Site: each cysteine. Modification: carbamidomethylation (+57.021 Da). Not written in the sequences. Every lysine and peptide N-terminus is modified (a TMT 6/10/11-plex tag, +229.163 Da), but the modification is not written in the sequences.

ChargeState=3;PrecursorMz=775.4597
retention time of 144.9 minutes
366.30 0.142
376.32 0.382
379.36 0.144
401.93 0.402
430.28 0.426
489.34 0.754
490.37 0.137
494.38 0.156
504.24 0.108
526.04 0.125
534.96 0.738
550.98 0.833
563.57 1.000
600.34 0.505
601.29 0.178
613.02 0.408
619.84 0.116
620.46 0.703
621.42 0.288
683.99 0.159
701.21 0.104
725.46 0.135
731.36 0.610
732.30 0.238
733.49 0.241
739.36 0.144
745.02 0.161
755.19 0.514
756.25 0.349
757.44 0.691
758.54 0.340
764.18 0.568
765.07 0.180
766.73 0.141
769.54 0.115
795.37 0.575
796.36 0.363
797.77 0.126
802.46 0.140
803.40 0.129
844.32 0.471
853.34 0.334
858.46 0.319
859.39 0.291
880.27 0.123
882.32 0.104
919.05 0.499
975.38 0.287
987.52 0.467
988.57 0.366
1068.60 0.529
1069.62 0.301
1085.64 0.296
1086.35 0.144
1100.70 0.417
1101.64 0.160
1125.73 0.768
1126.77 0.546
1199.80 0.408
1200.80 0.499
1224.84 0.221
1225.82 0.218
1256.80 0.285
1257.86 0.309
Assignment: GSLLMAGQLVGPLTHMLK
Match probability: 0.99
Other candidates: -
Modifications: only the fixed ones
Calculated mass: 2323.3526 Da
Bonds covered: 12 of 17
Order taken from the database: G1-M5, P12-L13
Interpreted peaks: [(376.32, "y1"), (379.36, "y4++"), (489.34, "y2"), (490.37, "y2 M+1"), (534.96, "y7++"), (550.98, "b9++"), (600.34, "b4 or b10++"), (613.02, "y9++"), (619.84, "b11-H2O++"), (620.46, "y3"), (621.42, "y3 M+1"), (731.36, "b5"), (732.30, "b5 M+1"), (733.49, "y11++"), (739.36, "y4-H2O"), (757.44, "y4"), (758.54, "y4 M+1"), (769.54, "precursor-H2O+++"), (797.77, "y13++"), (802.46, "b6"), (853.34, "b15++"), (858.46, "y5"), (975.38, "b17++"), (987.52, "b8"), (988.57, "b8 M+1"), (1068.60, "y7"), (1069.62, "y7 M+1"), (1100.70, "b9"), (1101.64, "b9 M+1"), (1125.73, "y8"), (1126.77, "y8 M+1"), (1199.80, "b10"), (1224.84, "y9"), (1256.80, "b11")]

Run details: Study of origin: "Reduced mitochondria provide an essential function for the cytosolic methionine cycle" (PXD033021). Sample species: Paratrimastix pyriformis. The sample: material: cells; tmt channels: differential centrifugation subcellular fractions (LOPIT). Proteins were subjected to digestion with trypsin. These are CID spectra acquired on Orbitrap Fusion. Fragment m/z values are accurate only to about 0.5.